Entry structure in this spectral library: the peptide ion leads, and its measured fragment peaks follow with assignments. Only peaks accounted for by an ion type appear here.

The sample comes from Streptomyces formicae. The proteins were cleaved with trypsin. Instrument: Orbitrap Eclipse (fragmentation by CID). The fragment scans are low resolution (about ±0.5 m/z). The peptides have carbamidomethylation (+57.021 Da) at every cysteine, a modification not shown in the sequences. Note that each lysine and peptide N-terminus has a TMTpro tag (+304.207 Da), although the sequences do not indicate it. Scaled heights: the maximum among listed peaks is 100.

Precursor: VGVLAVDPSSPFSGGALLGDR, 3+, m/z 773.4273
347.14	25	y3
372.80	22	b5++
460.29	23	y4
545.29	23	y11++
560.32	12	b3
573.40	15	y5
588.75	15	y12++
606.34	21	b10-H2O++
673.51	33	b4
680.87	95	y14++
701.45	15	y7
738.55	74	y15++
740.47	35	y8-H2O
744.47	31	b5
758.53	15	y8
843.61	57	b6
845.38	21	y9
873.38	14	b16++
929.94	16	b17++ or y19++
958.60	100	b7
959.53	22	b7 13C
977.62	29	b18-H2O++
986.58	34	b18++
1089.60	60	y11
1090.56	21	y11 13C
1176.64	15	y12
1229.73	28	b10
1360.71	29	y14
1361.69	12	y14 13C
Est. probability: 99%